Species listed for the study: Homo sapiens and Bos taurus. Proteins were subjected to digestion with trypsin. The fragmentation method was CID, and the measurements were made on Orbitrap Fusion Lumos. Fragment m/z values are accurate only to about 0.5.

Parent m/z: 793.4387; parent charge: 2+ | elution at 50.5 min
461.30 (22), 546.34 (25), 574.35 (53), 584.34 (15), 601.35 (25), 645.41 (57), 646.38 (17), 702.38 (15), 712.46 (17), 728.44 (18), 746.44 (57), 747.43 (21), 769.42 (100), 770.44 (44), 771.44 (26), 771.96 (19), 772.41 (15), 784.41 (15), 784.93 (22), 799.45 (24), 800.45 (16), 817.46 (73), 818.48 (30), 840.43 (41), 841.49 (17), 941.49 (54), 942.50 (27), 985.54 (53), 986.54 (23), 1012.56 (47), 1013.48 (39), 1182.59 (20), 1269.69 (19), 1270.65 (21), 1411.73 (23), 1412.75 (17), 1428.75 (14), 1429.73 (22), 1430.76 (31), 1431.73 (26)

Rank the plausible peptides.
1) [TMT6plex]-SSGLATAPAPSLER (secure)

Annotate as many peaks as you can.
461.30 b3, 546.34 a4, 574.35 b4, 584.34 y5-NH3, 601.35 y5, 645.41 b5, 646.38 b5 M+1, 728.44 b6-H2O, 746.44 b6, 747.43 b6 M+1, 769.42 y7, 770.44 y7 M+1, 784.41 p-H2O(2+), 799.45 b7-H2O, 800.45 b7-H2O M+1, 817.46 b7, 818.48 b7 M+1, 840.43 y8, 841.49 y8 M+1, 941.49 y9, 942.50 y9 M+1, 985.54 b9, 986.54 b9 M+1, 1012.56 y10, 1182.59 y12, 1269.69 y13, 1411.73 b13, 1412.75 b13 M+1

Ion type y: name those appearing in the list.
y5, y7, y8, y9, y10, y12 and y13.

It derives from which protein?
Phakinin (BFSP2, Q28177, Bos taurus), residues 90 to 103.

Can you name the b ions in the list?
b3, b4, b5, b6, b7, b9 and b13.

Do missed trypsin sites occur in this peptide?
None present.